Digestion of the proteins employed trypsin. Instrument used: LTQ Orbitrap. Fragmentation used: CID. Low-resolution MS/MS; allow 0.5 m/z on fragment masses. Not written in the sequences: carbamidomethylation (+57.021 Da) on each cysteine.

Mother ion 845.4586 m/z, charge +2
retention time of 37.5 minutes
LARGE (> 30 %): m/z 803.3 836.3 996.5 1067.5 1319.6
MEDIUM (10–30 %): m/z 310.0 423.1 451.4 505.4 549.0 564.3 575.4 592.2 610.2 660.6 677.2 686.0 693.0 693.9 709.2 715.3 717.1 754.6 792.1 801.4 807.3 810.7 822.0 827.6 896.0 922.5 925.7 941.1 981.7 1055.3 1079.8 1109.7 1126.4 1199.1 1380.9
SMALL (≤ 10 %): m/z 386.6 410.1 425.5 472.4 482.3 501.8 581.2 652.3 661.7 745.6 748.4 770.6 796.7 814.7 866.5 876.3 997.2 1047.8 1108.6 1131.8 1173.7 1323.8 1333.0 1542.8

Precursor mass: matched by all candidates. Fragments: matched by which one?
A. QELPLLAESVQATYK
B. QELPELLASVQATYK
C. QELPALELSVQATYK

A, namely QELPLLAESVQATYK.

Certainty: high
Peak labels: 310.0 is y2 +YK; 482.3 is y4 +AT; 610.2 is y5 +Q; 709.2 is y6 +V; 925.7 is y8 +ES; 996.5 is y9 +A; 1109.7 is y10 +L; 1319.6 is y12 +PL; 660.6 is y12^2+; 717.1 is y13^2+ +L; 581.2 is b5; 981.7 is b9; 1380.9 is b13; 451.4 is b4-NH3; 564.3 is b5-NH3; 748.4 is b7-NH3; 866.5 is a8; 836.3 is precursor-H2O^2+